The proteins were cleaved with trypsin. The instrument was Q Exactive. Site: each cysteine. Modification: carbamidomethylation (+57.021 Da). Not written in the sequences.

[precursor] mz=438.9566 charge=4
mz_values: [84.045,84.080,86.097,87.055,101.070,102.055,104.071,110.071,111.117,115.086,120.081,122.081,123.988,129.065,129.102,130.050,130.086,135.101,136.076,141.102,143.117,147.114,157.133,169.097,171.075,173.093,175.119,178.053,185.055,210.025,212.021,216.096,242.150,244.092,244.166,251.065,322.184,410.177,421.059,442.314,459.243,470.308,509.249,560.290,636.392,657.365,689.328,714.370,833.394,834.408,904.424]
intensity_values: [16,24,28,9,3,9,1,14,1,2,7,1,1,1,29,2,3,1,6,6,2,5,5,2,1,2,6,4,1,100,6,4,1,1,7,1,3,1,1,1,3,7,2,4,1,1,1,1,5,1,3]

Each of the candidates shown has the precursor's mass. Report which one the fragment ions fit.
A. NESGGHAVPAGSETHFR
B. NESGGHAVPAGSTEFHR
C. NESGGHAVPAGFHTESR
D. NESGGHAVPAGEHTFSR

A - NESGGHAVPAGSETHFR. Matching b and y ions: 8 for A, 6 for B, 4 for C and 4 for D.

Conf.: confident, 99%
Peak identities: 84.045 (Imm-E-H2O), 87.055 (a1), 102.055 (Imm-E), 110.071 (Imm-H), 120.081 (Imm-F), 175.119 (y1), 216.096 (a2), 244.092 (b2), 322.184 (y2), 459.243 (y3), 560.290 (y4), 689.328 (y5), 833.394 (y7), 904.424 (y8)